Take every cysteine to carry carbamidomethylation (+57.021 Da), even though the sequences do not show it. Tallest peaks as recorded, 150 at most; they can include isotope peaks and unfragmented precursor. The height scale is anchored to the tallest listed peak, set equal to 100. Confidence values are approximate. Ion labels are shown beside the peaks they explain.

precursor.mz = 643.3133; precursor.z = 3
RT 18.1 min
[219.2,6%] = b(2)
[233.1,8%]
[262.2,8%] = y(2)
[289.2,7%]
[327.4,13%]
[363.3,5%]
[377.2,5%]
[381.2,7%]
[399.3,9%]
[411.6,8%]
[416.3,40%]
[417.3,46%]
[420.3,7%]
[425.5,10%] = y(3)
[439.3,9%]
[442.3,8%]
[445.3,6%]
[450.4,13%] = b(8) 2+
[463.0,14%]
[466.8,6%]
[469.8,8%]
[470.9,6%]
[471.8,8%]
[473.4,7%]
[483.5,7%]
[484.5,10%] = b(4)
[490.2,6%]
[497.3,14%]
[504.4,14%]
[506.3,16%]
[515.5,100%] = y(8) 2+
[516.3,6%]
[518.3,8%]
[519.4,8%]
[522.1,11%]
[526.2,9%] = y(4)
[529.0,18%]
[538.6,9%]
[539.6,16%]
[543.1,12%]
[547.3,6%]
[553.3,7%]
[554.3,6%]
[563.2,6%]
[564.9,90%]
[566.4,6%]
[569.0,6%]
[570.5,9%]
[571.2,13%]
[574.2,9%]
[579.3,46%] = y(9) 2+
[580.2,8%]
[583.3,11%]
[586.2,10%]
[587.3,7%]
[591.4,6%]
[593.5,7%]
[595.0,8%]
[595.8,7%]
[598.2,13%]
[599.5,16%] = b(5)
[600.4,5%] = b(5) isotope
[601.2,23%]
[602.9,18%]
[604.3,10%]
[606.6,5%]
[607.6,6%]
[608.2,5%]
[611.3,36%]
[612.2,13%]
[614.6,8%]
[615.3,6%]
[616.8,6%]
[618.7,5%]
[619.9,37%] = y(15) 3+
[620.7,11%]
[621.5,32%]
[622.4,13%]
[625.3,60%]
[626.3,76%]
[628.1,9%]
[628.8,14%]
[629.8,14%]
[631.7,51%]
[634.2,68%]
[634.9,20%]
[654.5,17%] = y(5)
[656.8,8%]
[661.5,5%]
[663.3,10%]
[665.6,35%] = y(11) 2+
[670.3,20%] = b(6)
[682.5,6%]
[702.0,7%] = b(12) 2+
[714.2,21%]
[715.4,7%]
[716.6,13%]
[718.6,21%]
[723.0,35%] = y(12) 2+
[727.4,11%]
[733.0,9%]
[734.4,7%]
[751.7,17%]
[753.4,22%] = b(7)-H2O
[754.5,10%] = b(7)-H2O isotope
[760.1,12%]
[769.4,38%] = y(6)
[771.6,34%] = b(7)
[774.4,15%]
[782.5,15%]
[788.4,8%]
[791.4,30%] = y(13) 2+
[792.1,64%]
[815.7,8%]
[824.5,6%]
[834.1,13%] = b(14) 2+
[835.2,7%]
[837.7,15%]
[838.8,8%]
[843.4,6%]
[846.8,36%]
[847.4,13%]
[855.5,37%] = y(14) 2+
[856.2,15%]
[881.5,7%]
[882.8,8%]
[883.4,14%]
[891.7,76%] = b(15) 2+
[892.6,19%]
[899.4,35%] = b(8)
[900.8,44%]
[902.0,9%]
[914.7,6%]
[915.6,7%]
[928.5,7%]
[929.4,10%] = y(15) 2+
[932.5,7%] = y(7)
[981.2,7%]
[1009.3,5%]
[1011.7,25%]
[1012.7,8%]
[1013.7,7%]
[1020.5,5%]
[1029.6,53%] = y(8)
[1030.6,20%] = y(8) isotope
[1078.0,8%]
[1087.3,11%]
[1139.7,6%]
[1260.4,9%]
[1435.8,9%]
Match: AFQHDATKPYDKTYDK 0.99
Modifications: none; Chemical formula: C87H126N22O28; Bonds covered: 15 of 15; Organism: Staphylococcus aureus; Measured neutral mass: 1926.918 Da; Residues whose order the peaks leave open: none

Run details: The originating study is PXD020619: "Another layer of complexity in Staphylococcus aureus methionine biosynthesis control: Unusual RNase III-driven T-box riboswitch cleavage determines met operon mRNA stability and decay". Derived from Staphylococcus aureus subsp. aureus str. Newman. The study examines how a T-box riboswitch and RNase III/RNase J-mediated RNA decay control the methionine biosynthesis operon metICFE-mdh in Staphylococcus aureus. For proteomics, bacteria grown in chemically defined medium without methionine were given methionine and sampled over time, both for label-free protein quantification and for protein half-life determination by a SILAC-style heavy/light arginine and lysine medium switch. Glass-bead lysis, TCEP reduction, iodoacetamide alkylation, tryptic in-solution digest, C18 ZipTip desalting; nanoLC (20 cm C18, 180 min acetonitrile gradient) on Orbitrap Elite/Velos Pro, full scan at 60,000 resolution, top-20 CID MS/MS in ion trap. Conditions of this sample: strain: Newman; material: cells; medium: chemically defined medium without methionine; treatment: methionine addition after methionine deprivation; dose: 10 mM methionine; time: 60 min after methionine addition; method: Orbitrap Elite, label-free. Proteolytic enzyme: trypsin. Ions fragmented via CID. The fragment scans are low resolution (about ±0.5 m/z).